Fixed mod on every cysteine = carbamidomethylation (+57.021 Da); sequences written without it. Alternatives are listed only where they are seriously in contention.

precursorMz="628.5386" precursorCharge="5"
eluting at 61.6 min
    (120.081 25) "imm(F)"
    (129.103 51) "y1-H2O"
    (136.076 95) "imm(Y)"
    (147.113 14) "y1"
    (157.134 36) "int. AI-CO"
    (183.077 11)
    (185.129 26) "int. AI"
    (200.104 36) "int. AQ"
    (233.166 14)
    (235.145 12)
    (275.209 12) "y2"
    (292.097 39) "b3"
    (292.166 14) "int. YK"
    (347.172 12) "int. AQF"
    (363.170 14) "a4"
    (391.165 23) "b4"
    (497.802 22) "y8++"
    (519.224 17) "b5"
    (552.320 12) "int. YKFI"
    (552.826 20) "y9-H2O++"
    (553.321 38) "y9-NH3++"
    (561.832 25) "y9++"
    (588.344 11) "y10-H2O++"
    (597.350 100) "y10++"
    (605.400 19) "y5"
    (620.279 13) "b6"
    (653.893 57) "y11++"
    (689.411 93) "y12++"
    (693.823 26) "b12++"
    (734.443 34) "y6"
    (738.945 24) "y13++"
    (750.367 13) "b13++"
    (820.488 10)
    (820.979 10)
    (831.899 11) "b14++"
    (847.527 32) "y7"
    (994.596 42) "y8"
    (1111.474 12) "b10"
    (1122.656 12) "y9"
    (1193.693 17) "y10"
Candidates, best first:
1. SGM(ox)VQTEAQYKFIYVAIAQFIETTKKK (prob. 0.99)
Elemental formula: C144H228N34O42S
Theoretical neutral mass: 3137.6471 Da
Precursor error: +3.0 ppm
Matched intensity: 95%
Backbone bonds with an ion: 18 of 26
Protein: Tyrosine-protein phosphatase non-receptor type 6 (PTPN6, P29350)
Location: 496-522

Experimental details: The sample comes from Homo sapiens. The proteins were cleaved with trypsin. Spectra were acquired by HCD fragmentation.